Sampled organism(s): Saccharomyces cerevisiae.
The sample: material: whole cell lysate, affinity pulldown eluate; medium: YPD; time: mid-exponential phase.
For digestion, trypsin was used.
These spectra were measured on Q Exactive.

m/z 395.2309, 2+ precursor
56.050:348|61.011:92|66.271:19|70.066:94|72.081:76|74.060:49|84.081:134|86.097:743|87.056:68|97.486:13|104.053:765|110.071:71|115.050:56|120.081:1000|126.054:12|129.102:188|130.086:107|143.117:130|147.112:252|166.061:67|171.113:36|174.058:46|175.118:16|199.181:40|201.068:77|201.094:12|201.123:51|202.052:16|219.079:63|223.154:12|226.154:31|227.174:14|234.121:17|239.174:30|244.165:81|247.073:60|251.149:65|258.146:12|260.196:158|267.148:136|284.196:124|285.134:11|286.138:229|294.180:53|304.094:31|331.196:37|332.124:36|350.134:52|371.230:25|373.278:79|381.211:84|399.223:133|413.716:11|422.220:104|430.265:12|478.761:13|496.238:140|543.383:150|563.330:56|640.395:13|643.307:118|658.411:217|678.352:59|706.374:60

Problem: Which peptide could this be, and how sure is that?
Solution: {"MDGLLLK": "almost certain"}

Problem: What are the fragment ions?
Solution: 104.053: immonium M, 86.097: immonium L/I, 147.112: y1, 286.138: internal-DGL, 658.411: y6, 129.102: y1-H2O, 260.196: y2, 543.383: y5, 84.081: immonium K-NH3, 399.223: internal-DGLL, 284.196: internal-GLL, 130.086: y1-NH3, 373.278: y3, 219.079: a2, 247.073: b2, 304.094: b3, 640.395: y6-H2O

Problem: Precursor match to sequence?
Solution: That is an error of +0.8 ppm, since the calculated m/z is 395.2306.

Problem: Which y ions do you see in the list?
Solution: y1, y2, y3, y5 and y6.

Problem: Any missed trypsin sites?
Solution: None present.